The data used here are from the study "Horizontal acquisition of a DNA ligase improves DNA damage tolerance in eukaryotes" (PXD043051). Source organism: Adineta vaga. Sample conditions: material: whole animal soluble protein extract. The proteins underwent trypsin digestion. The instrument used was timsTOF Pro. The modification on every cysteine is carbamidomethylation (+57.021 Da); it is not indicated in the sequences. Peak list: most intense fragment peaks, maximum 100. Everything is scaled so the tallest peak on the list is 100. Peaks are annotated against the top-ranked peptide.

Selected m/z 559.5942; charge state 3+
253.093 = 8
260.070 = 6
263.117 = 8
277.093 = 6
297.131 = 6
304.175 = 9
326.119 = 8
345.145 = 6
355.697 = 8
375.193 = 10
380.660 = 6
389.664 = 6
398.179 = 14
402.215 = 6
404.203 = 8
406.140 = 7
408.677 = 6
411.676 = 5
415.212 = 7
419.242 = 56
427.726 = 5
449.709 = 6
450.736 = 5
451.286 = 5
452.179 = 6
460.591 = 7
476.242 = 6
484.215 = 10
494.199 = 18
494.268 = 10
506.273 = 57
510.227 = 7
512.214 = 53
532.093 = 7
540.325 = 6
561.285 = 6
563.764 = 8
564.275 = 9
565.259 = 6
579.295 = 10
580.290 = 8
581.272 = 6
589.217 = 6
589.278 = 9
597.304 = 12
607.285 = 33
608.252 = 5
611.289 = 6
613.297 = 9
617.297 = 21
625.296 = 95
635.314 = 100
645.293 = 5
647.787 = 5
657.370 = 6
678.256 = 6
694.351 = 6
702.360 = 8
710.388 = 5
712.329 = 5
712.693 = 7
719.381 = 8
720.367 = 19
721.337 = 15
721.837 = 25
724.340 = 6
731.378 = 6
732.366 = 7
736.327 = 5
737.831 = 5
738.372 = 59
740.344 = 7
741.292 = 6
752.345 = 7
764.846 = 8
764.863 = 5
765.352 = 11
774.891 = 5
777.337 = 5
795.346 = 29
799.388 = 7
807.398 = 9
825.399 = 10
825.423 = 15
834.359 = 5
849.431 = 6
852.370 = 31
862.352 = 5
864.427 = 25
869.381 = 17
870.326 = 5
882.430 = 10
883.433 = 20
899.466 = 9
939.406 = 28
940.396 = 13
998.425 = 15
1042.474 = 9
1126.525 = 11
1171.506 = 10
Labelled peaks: y2-H2O 304.175; y6-NH3^2 389.664; y6^2 398.179; y3-NH3 402.215; b8-H2O^2 404.203; y3 419.242; a5 484.215; b5-H2O 494.199; y4 506.273; b5 512.214; a6 597.304; b6-H2O 607.285; y5-H2O 617.297; b6 625.296; y5 635.314; a7 710.388; b7-H2O 720.367; b7 738.372; y6-H2O 777.337; y6 795.346; b8-H2O 807.398; b8 825.399; y7-H2O 834.359; y7 852.370; b9-H2O 864.427; b9 882.430; y8 939.406; b10 1042.474; b11 1171.506
Call: DGTHTIISGCESPFR, probability 99%
Modified residues: only the fixed ones
Chemical formula: C70H109N21O25S
Calculated monoisotopic mass: 1675.7624 Da
Precursor mass error: -1.0 ppm
Observed mass: 1675.761 Da
Order not shown by the fragments: D1-T5, P13-R15